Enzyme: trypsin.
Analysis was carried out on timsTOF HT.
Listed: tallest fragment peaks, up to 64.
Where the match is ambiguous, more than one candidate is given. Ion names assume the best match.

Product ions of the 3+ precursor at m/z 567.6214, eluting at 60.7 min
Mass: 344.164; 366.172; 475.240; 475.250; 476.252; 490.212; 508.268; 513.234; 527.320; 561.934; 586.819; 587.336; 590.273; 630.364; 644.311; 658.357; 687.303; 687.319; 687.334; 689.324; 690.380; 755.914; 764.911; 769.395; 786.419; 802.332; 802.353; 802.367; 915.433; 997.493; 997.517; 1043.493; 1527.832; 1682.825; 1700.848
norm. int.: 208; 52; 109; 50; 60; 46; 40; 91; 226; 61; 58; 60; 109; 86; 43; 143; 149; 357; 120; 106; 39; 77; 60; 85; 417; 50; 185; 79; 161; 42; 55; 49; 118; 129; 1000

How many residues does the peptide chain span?
The peptide is 14 residues long.

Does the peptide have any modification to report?
No, there is none to report.

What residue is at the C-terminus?
R (arginine).

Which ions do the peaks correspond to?
y_3	475.240
y_4	590.273
y_5	687.319
y_5++	344.164
y_6	802.353
y_7	915.433
y_8	1043.493
y_10++	644.311
b_5	527.320
b_6	658.357
b_7	786.419
b_7-NH3	769.395
b_9-NH3	997.493
a_6	630.364
prec	1700.848

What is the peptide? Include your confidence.
KGDLLMQIDPDHYR
Confidence in the match: 99%

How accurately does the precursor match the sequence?
The calculated m/z is 567.6190, so the error is +4.2 ppm.

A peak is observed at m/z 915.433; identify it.
Peak m/z 915.433 -> y_7: the last 7 residues (IDPDHYR), charge 1+.

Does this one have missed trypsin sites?
The number of missed sites is 1: after K1.